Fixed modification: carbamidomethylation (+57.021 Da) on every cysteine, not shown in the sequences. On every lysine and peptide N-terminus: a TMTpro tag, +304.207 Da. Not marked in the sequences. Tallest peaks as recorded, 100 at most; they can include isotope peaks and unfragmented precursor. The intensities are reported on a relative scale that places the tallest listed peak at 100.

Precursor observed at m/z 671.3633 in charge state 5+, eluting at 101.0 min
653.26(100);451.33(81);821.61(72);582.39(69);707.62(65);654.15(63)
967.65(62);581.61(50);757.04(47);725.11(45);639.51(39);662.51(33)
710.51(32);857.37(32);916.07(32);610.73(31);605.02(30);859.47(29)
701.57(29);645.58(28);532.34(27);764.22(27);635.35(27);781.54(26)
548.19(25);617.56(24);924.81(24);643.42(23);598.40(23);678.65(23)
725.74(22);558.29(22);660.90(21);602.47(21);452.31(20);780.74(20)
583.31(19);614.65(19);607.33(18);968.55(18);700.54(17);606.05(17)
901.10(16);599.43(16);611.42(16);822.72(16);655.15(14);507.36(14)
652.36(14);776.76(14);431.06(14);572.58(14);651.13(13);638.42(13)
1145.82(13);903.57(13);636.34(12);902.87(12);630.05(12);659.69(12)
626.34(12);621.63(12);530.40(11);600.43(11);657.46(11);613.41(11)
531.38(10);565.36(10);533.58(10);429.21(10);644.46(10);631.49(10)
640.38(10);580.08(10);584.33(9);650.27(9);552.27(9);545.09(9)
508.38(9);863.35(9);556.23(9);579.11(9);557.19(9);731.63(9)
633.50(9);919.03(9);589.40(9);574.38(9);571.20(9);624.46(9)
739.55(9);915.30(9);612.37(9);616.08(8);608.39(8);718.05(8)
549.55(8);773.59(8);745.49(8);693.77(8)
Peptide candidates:
1. VDIDDHTDLAIEYEVSAVPTVLAMK: 99%
Modified residues: only the fixed ones; Precursor error: +1.0 ppm; Matched intensity: 24%; Residues whose order the peaks leave open: V1-I11, Y13-E14, V15-L22
Annotation: 451.33 y1, 452.31 y1 iso1, 582.39 y2, 583.31 y2 iso1, 653.26 y3, 710.51 y11++, 757.04 b11++, 821.61 b12++, 967.65 b14++

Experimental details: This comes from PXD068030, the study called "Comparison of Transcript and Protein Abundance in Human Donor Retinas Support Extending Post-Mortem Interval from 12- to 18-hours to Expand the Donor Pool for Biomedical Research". Species sampled: Homo sapiens. Experimental condition: material: retina (macular punch inferior to fovea); mixed in multiplex: post-mortem interval 12 h and 18 h, 7 donors; fraction: high pH fraction 26% acetonitrile. Digestion enzyme: trypsin. Instrument and fragmentation method: Orbitrap Eclipse, CID. Fragment masses are of low resolution, good to about 0.5 m/z.